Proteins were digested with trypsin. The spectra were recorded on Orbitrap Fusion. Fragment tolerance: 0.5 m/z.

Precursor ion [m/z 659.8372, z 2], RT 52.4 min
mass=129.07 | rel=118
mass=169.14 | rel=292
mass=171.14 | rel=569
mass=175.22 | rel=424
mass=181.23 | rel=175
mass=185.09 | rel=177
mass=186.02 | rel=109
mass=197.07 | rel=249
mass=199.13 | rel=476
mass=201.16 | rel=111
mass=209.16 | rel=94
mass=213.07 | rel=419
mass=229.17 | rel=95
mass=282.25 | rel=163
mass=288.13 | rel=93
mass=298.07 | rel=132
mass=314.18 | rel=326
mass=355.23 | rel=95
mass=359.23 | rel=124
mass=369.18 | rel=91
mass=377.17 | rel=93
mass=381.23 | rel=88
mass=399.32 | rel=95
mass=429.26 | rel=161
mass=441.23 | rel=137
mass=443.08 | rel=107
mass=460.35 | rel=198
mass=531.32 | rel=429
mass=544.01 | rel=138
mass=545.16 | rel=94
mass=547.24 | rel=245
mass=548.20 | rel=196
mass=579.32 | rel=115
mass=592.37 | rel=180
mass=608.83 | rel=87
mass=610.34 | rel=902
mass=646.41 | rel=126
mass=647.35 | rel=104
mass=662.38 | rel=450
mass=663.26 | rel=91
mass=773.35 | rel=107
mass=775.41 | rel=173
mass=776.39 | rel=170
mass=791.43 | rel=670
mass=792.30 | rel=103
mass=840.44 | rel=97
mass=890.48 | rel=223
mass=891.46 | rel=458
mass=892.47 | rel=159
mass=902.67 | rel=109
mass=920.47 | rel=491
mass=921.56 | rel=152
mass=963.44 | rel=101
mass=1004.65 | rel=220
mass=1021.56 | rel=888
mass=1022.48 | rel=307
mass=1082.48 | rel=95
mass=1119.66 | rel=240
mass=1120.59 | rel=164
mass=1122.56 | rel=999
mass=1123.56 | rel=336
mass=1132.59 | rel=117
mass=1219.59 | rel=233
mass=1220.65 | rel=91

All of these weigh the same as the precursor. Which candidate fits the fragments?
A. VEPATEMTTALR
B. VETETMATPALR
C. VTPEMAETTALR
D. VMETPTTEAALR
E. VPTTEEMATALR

E (VPTTEEMATALR).

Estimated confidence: 99%
What each peak is:
1122.56  y10
610.34  y11^2+
1021.56  y9
791.43  y7
920.47  y8
662.38  y6
531.32  y5
175.22  y1
1123.56  y10 isotope
1022.48  y9 isotope
169.14  a2
197.07  b2
1219.59  y11
460.35  y4
921.56  y8 isotope
298.07  b3
359.23  y3
792.30  y7 isotope
399.32  b4
288.13  y2
663.26  y6 isotope
1220.65  y11 isotope
381.23  b4-H2O